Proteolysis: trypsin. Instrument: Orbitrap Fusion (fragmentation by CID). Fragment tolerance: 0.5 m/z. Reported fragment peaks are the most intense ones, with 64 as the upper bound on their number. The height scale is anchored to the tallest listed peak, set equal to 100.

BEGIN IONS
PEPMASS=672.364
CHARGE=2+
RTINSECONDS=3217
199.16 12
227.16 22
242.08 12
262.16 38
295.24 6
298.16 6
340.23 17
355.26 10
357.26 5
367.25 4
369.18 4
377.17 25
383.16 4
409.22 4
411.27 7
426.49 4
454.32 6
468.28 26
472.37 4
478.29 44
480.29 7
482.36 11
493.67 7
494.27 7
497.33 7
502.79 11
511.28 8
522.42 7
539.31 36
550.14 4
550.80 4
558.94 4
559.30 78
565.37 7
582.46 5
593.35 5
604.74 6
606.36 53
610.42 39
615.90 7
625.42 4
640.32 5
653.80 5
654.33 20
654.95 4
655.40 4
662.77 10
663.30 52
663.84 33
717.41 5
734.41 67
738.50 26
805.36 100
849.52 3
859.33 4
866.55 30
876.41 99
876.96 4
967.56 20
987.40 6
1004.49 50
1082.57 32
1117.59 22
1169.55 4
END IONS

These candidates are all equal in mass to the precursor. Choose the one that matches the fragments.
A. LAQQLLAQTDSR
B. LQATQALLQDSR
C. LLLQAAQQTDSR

Result: C, LLLQAAQQTDSR. Totals of matched b and y ions: 10 for A, 7 for B and 23 for C.

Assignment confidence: secure
What each peak is: 262.16 (y2); 377.17 (y3); 478.29 (y4); 606.36 (y5); 734.41 (y6); 805.36 (y7); 876.41 (y8); 1004.49 (y9); 502.79 (y9++); 1117.59 (y10); 559.30 (y10++); 615.90 (y11++); 227.16 (b2); 340.23 (b3); 468.28 (b4); 539.31 (b5); 610.42 (b6); 738.50 (b7); 866.55 (b8); 967.56 (b9); 1082.57 (b10); 1169.55 (b11); 717.41 (y6-NH3); 859.33 (y8-NH3); 987.40 (y9-NH3); 522.42 (b5-NH3); 593.35 (b6-NH3); 849.52 (b8-NH3); 199.16 (a2); 511.28 (a5); 582.46 (a6); 663.30 (p-H2O++)